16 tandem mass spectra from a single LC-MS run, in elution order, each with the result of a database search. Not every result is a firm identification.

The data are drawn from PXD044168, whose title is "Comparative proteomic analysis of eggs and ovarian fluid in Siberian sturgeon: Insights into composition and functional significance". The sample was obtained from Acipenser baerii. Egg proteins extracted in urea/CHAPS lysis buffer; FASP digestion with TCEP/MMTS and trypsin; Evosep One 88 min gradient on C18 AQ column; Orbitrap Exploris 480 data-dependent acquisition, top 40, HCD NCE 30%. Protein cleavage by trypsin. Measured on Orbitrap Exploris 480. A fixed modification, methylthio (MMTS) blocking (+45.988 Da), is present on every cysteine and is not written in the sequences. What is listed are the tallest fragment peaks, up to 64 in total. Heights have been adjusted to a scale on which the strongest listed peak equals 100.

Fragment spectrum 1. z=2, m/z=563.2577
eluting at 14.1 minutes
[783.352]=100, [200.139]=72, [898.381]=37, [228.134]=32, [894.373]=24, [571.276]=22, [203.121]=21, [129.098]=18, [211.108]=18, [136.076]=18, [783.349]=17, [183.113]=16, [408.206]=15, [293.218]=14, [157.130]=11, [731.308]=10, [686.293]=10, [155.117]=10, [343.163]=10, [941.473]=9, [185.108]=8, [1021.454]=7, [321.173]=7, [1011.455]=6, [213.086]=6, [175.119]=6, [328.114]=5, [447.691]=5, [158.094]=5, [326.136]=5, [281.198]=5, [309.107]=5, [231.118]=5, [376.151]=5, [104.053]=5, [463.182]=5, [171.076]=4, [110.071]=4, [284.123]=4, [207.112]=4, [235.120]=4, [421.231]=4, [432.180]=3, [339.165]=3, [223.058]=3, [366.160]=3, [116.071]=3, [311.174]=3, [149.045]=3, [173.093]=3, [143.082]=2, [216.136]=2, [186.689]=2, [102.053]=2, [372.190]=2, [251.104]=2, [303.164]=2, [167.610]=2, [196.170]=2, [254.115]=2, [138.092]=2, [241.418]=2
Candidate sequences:
1. NLDPDYSSSK - 99%
Precursor mass error: +2.0 ppm
Protein: Vitellogenin-like (AOXY_G13922, A0AAD8G1Q3)
Residues: 19-28
Observed mass: 1124.501 Da
Order taken from the database: S8-K10
Ion assignments: 136.076 [Y immonium]; 200.139 [a2]; 211.108 [b2-NH3]; 213.086 [DP internal]; 216.136 [y2-H2O]; 228.134 [b2]; 251.104 [YS internal]; 303.164 [y3-H2O]; 321.173 [y3]; 326.136 [b3-NH3]; 328.114 [DPD internal]; 343.163 [b3]; 376.151 [PDY internal]; 408.206 [y4]; 463.182 [PDYS internal]; 571.276 [y5]; 686.293 [y6]; 783.352 [y7]; 898.381 [y8]; 1011.455 [y9]

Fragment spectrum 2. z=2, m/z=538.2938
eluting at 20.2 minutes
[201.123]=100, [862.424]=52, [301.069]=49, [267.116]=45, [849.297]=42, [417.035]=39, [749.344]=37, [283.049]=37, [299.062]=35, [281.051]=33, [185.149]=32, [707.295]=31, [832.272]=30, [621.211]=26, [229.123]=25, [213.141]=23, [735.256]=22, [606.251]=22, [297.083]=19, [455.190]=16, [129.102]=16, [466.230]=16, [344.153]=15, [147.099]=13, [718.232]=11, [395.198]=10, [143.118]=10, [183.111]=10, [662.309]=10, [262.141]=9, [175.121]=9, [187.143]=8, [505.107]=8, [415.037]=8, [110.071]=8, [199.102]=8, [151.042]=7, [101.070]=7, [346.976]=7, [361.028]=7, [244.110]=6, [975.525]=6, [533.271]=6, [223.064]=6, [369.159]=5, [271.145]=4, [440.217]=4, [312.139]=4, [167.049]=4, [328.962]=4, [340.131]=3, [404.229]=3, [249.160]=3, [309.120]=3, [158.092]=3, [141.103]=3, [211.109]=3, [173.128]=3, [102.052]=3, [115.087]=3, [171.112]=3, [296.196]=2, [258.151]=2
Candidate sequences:
1. VLLSEETQR via the M+1 peak - 90%
Protein: KRR1 small subunit processome component homolog (EOD39_9824, A0A662YUK5)
Residues: 304-312
Observed mass: 1074.573 Da (M+1 peak)
Order taken from the database: T7-Q8
Ion assignments: 101.070 [Q immonium]; 158.092 [y1-NH3]; 175.121 [y1]; 404.229 [y3]; 533.271 [y4]; 662.309 [y5]; 749.344 [y6]; 862.424 [y7]; 975.525 [y8]

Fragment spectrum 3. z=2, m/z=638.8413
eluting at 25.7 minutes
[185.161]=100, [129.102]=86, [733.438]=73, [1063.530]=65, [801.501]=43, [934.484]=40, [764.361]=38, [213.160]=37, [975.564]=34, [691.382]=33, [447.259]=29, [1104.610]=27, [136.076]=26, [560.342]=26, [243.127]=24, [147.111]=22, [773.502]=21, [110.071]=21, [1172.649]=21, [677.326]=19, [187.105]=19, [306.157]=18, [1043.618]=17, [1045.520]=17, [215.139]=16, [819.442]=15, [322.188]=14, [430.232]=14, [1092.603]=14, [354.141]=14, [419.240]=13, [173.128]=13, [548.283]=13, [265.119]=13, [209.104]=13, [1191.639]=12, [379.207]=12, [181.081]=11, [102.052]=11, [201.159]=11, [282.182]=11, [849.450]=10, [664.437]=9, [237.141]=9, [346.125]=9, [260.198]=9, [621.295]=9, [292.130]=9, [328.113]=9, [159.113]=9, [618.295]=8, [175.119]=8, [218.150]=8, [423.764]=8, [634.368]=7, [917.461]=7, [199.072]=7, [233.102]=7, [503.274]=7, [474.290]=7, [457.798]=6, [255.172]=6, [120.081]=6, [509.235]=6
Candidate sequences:
1. VLEN(deam)QMIQTAK via the M+1 peak - 70%
2. VLENQMIQTAK via the M+2 peak - 20%
The extra dalton could be deamidation or an isotope peak.
Observed mass: 1275.668 Da (M+1 peak)
Ion assignments for the leading candidate: 129.102 [y1-H2O]; 147.111 [y1]; 213.160 [b2]; 218.150 [y2]; 430.232 [y4-NH3]; 447.259 [y4]; 560.342 [y5]; 691.382 [y6]; 819.442 [y7]; 934.484 [y8]; 1063.530 [y9]

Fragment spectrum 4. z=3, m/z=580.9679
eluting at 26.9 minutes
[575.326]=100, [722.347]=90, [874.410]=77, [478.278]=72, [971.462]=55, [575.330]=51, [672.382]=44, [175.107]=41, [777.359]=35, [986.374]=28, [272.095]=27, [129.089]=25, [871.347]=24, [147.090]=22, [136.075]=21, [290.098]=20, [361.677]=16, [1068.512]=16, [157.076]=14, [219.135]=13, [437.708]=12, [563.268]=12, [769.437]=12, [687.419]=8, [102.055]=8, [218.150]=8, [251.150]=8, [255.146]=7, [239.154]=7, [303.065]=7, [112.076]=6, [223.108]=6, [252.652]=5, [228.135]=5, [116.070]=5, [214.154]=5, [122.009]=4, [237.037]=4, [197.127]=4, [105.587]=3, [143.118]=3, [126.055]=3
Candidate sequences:
1. IHVGAPPPPPPMSSAER via the M+1 peak - 90%
Observed mass: 1739.882 Da (M+1 peak)
Order taken from the database: I1-H2, V3-A5, P11-R17
Ion assignments: 102.055 [E immonium]; 223.108 [y4-NH3++]; 228.135 [VGA internal]; 251.150 [b2]; 437.708 [y8++]; 478.278 [b5]; 575.330 [b6]; 672.382 [b7]; 769.437 [b8]; 777.359 [y7]; 874.410 [y8]; 971.462 [y9]; 1068.512 [y10]

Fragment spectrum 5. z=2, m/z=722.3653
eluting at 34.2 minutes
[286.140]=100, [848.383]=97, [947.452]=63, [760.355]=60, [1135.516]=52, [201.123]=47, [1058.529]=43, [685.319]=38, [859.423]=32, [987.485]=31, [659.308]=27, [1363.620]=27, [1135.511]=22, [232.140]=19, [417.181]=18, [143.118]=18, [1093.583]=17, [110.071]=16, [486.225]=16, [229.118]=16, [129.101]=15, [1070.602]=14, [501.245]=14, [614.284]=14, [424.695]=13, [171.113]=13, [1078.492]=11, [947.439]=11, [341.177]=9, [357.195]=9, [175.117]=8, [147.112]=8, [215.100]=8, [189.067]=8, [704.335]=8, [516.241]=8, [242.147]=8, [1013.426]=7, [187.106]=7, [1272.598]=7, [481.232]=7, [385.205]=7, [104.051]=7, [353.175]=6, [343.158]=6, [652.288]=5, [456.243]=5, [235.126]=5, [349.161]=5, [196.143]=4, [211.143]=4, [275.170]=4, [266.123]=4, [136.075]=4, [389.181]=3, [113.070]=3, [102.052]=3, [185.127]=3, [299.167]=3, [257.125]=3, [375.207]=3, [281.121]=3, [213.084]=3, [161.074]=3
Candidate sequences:
1. GIDVAQVTGTGPDGR via the M+1 peak - 99%
Protein: Acetyltransferase component of pyruvate dehydrogenase complex (EOD39_17255, A0A444V3V6)
Residues: 209-223
Observed mass: 1442.716 Da (M+1 peak)
Order taken from the database: G1-I2, G9-T10, G11-D13
Ion assignments: 143.118 [a2]; 171.113 [b2]; 175.117 [y1]; 232.140 [y2]; 286.140 [b3]; 385.205 [b4]; 456.243 [b5]; 501.245 [y5]; 659.308 [y7]; 760.355 [y8]; 859.423 [y9]; 987.485 [y10]; 1058.529 [y11]; 1272.598 [y13]

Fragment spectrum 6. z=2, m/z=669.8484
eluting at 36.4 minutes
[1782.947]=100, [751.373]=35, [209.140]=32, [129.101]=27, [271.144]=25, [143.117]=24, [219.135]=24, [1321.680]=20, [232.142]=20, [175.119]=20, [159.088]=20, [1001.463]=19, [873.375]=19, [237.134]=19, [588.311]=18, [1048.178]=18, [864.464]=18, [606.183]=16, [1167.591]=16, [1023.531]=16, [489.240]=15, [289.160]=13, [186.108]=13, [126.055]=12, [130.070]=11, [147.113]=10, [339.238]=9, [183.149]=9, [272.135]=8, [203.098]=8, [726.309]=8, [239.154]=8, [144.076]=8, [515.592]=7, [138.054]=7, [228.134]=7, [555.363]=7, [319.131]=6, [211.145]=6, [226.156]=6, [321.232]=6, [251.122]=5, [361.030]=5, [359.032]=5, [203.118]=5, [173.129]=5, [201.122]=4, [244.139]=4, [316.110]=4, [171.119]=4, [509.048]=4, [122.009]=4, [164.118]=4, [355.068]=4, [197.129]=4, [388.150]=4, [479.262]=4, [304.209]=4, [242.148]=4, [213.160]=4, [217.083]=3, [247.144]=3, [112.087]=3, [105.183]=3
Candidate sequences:
1. GLGSGTLYVAENR via the M+2 peak - 99%
Protein: Methylosome subunit pICln (CLNS1A, A0AAD8CHI4)
Residues: 42-54
Observed mass: 1337.682 Da (M+2 peak)
Order taken from the database: G1-G3, S4-T6, A10-E11
Ion assignments: 112.087 [R-NH3 immonium]; 143.117 [a2]; 175.119 [y1]; 228.134 [b3]; 272.135 [y2-NH3]; 289.160 [y2]; 489.240 [y4]; 588.311 [y5]; 751.373 [y6]; 864.464 [y7]

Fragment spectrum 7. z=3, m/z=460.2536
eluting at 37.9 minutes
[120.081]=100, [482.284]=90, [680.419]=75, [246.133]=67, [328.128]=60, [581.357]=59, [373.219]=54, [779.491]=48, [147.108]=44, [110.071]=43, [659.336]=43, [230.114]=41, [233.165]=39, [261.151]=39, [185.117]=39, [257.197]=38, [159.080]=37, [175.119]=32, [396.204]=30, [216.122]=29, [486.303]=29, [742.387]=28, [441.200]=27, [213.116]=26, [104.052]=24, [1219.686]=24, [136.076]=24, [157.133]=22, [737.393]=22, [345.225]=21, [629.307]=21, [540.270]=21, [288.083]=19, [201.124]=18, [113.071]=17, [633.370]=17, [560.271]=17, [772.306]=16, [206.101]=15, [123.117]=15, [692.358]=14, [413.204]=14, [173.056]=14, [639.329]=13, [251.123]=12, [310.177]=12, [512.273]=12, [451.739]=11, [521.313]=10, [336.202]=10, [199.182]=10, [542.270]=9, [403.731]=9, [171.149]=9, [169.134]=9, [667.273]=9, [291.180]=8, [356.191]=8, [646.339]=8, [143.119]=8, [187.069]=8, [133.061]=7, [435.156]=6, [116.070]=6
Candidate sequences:
1. ASPDDIVVVHGLR via the M+1 peak - 99%
Observed mass: 1377.739 Da (M+1 peak)
Order taken from the database: A1-S2, P3-I6, G11-L12
Ion assignments: 110.071 [H immonium]; 175.119 [y1]; 291.180 [y5++]; 336.202 [VVH internal]; 345.225 [y3]; 441.200 [PDDI internal]; 482.284 [y4]; 540.270 [PDDIV internal]; 581.357 [y5]; 680.419 [y6]; 779.491 [y7]; 1219.686 [y11]

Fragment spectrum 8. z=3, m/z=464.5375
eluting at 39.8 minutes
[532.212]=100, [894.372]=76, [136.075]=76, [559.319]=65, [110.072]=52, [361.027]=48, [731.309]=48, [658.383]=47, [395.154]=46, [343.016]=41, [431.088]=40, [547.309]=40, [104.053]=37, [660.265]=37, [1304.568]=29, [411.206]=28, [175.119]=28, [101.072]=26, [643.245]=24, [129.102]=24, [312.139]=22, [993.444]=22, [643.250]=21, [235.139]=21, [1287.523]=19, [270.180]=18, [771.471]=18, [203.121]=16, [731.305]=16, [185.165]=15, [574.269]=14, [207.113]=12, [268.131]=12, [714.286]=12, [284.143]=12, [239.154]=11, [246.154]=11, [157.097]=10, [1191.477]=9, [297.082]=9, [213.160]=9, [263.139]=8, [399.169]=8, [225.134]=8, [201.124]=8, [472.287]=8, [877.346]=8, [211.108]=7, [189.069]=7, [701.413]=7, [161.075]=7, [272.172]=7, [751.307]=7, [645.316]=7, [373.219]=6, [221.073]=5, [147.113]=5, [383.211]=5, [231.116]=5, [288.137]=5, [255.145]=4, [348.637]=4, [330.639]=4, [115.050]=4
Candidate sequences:
1. D(-h2o)IGMVYAQHCAR - 85%
Precursor mass error: -2.7 ppm
Protein: Vitellogenin (EOD39_12989, A0A662YPP2)
Residues: 191-202
Observed mass: 1390.591 Da
Order taken from the database: D1-I2
Ion assignments: 101.072 [Q immonium]; 104.053 [M immonium]; 110.072 [H immonium]; 136.075 [Y immonium]; 161.075 [GM-CO internal]; 175.119 [y1]; 189.069 [GM internal]; 203.121 [MV-CO internal]; 211.108 [b2]; 231.116 [MV internal]; 246.154 [y2]; 263.139 [VY internal]; 268.131 [b3]; 288.137 [GMV internal]; 330.639 [y5++]; 395.154 [y3]; 399.169 [b4]; 532.212 [y4]; 643.245 [y5-NH3]; 660.265 [y5]; 714.286 [y6-NH3]; 731.309 [y6]; 877.346 [y7-NH3]; 894.372 [y7]; 993.444 [y8]

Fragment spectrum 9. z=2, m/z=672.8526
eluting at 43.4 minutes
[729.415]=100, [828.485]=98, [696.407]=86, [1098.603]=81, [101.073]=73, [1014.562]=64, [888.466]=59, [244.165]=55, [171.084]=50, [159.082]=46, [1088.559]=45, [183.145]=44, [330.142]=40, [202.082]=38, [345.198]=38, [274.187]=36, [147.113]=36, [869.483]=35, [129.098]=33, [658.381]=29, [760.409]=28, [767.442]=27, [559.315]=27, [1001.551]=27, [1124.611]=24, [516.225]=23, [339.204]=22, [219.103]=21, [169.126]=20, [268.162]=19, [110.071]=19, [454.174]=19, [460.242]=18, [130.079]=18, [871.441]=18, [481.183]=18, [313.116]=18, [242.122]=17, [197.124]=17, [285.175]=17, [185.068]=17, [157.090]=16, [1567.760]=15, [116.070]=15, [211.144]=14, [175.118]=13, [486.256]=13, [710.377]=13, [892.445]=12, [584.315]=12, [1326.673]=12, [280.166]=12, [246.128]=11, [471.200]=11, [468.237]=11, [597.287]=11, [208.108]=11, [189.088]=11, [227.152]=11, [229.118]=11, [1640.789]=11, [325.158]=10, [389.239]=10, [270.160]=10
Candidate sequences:
1. TGSPIQEELLEK via the M+1 peak - 90%
Protein: Thimet oligopeptidase (Thop1, A0AAD8CK56)
Residues: 529-540
Observed mass: 1343.691 Da (M+1 peak)
Order taken from the database: T1-S3, E7-L9, L10-E11
Ion assignments: 147.113 [y1]; 389.239 [y3]; 760.409 [y6]; 871.441 [y7-NH3]; 888.466 [y7]; 1001.551 [y8]; 1098.603 [y9]

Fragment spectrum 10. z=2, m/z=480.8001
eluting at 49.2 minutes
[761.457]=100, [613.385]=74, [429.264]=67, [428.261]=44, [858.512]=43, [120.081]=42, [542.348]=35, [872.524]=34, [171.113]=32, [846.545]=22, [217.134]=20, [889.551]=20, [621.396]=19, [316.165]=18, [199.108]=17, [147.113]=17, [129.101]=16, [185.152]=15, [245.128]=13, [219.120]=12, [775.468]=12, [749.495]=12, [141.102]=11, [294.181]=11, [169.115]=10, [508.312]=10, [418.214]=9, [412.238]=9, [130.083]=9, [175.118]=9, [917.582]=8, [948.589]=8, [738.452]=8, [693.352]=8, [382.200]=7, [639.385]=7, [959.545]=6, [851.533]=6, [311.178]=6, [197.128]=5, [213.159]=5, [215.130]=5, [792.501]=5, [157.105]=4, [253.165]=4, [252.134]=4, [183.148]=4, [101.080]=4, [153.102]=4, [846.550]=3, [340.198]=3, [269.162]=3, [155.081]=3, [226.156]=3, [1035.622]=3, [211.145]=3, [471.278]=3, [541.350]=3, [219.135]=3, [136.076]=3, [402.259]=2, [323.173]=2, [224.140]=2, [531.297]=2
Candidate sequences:
1. APK(carb)ITLFK - 45%
2. APK(carb)LTLFK - 45%
These differ only by I and L, which have the same mass.
Observed mass: 959.586 Da
Ion assignments for the leading candidate: 120.081 [F immonium]; 129.101 [y1-H2O]; 141.102 [a2]; 147.113 [y1]; 294.181 [y2]; 323.173 [b3-NH3]; 340.198 [b3]; 508.312 [y4]; 621.396 [y5]; 775.468 [y6-NH3]; 792.501 [y6]; 872.524 [y7-NH3]; 889.551 [y7]

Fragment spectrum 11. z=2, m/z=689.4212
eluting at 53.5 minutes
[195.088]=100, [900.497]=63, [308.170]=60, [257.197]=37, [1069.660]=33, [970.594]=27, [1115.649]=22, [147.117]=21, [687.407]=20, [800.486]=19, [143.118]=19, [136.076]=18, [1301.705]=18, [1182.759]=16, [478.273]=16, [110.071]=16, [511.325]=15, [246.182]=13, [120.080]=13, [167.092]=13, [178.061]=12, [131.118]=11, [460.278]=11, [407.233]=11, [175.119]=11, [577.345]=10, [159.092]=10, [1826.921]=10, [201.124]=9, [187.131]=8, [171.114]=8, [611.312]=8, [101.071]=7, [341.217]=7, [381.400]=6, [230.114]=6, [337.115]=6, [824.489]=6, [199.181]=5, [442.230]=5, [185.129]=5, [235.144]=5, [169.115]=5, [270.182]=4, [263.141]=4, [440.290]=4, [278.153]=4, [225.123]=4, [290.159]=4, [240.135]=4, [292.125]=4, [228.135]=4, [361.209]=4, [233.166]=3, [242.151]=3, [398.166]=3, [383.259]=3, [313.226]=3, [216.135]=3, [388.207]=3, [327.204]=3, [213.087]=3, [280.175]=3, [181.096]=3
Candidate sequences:
1. GHIVAVIGAVVDVK via the M+1 peak - 99%
Observed mass: 1376.828 Da (M+1 peak)
Order taken from the database: G1-H2, G8-V10, V13-K14
Ion assignments: 110.071 [H immonium]; 143.118 [VA-CO internal]; 167.092 [a2]; 171.114 [VA internal]; 195.088 [b2]; 228.135 [GAV internal]; 242.151 [IGA internal]; 246.182 [y2]; 270.182 [VAV internal]; 280.175 [a3]; 290.159 [b3-H2O]; 308.170 [b3]; 327.204 [GAVV internal]; 341.217 [AVIG internal]; 361.209 [y3]; 407.233 [b4]; 460.278 [y4]; 478.273 [b5]; 577.345 [b6]; 687.407 [y7]; 800.486 [y8]; 970.594 [y10]; 1069.660 [y11]; 1182.759 [y12]

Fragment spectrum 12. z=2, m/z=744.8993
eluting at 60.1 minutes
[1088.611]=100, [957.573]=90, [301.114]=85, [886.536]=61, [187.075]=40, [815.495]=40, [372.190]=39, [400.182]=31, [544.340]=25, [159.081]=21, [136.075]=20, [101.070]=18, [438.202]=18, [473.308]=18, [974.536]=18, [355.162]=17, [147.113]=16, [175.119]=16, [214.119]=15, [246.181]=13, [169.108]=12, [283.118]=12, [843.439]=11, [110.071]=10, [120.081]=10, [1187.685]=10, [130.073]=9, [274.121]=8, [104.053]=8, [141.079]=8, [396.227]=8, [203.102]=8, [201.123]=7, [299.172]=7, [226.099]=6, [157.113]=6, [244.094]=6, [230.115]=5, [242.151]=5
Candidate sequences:
1. GENVMAAASIANIVK via the M+1 peak - 99%
Protein: T-complex protein 1 subunit alpha (TCP1, A0AAD8DDX7)
Residues: 23-37
Observed mass: 1487.784 Da (M+1 peak)
Order taken from the database: G1-N3, A8-I10, N12-I13
Ion assignments: 104.053 [M immonium]; 147.113 [y1]; 201.123 [SI internal]; 214.119 [NV internal]; 230.115 [AAS internal]; 244.094 [EN internal]; 246.181 [y2]; 274.121 [MAA internal]; 299.172 [IAN internal]; 301.114 [b3]; 372.190 [a4]; 400.182 [b4]; 473.308 [y4]; 544.340 [y5]; 815.495 [y8]; 886.536 [y9]; 957.573 [y10]; 1088.611 [y11]; 1187.685 [y12]

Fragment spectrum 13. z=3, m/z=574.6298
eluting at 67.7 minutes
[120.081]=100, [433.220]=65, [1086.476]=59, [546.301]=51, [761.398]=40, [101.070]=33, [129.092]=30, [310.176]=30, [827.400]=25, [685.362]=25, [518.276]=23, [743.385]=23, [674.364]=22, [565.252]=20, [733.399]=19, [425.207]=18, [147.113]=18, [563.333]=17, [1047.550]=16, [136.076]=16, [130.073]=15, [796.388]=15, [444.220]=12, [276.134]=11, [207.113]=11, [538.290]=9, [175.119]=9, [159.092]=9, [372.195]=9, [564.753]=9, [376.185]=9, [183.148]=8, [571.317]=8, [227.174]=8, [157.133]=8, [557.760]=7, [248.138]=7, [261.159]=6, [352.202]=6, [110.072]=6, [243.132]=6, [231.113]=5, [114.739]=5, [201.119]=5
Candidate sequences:
1. RFEIQSFQFLDYK via the M+1 peak - 99%
Observed mass: 1720.868 Da (M+1 peak)
Order taken from the database: R1-E3, F7-Q8
Ion assignments: 101.070 [Q immonium]; 120.081 [F immonium]; 136.076 [Y immonium]; 147.113 [y1]; 248.138 [FQ-CO internal]; 261.159 [FL internal]; 276.134 [FQ internal]; 310.176 [y2]; 372.195 [b6-H2O++]; 376.185 [FLD internal]; 425.207 [y3]; 433.220 [b3]; 538.290 [y4]; 546.301 [b4]; 674.364 [b5]; 685.362 [y5]; 733.399 [a6]; 743.385 [b6-H2O]; 761.398 [b6]; 796.388 [y6-NH3]

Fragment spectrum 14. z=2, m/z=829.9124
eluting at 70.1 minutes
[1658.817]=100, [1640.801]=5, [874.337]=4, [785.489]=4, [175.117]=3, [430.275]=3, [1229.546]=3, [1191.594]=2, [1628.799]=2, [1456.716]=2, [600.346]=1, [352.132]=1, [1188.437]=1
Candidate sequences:
1. GYMVGSAADLLEVGVR with a sodium ion in place of a proton (+21.982 Da); the site is not settled - 40%
Observed mass: 1657.810 Da
Ion assignments: 175.117 [y1]; 352.132 [b3]; 430.275 [y4]; 785.489 [y7]; 874.337 [b9]; 1191.594 [y12-NH3]; 1229.546 [b12]; 1658.817 [parent]

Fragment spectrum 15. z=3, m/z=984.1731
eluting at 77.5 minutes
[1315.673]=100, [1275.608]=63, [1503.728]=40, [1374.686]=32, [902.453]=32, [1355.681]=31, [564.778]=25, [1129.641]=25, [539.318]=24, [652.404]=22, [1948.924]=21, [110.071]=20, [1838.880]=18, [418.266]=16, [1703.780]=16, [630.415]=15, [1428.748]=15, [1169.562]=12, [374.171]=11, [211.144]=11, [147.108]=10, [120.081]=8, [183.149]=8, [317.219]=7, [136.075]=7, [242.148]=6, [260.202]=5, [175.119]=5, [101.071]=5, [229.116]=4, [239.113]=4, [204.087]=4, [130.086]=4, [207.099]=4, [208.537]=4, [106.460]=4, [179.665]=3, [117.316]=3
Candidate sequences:
1. HTAAIHAEAPEFVEMSVEQEILVTGIK via the M+1 peak - 90%
Observed mass: 2949.497 Da (M+1 peak)
Order taken from the database: H1-T2, A3-A9, P10-E11, M15-V17, E18-I21, L22-V23, I26-K27
Ion assignments: 101.071 [Q immonium]; 110.071 [H immonium]; 120.081 [F immonium]; 130.086 [y1-NH3]; 229.116 [VE internal]; 239.113 [b2]; 260.202 [y2]; 317.219 [y3]; 374.171 [PEF internal]; 418.266 [y4]; 564.778 [b11++]; 630.415 [y6]; 902.453 [b9]; 1129.641 [y10]; 1275.608 [b12]; 1374.686 [b13]; 1428.748 [y13-H2O]; 1503.728 [b14]; 1703.780 [b16-H2O]

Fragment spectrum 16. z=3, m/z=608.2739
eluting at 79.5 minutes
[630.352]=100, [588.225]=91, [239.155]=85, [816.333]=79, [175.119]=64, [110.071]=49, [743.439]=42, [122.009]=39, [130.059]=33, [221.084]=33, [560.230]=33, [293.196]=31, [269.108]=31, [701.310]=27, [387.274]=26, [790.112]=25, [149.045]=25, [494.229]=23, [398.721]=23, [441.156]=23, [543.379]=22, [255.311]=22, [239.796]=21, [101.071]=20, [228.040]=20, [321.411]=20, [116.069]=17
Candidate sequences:
1. HMDGFLDCNLNELVR via the M+1 peak - 98%
Observed mass: 1821.800 Da (M+1 peak)
Order taken from the database: H1-M2, D3-G4, C8-N9, N11-E12, L13-V14
Ion assignments: 110.071 [H immonium]; 175.119 [y1]; 221.084 [b4++]; 269.108 [b2]; 387.274 [y3]; 441.156 [b4]; 560.230 [a5]; 588.225 [b5]; 630.352 [y5]; 701.310 [b6]; 743.439 [y6]; 816.333 [b7]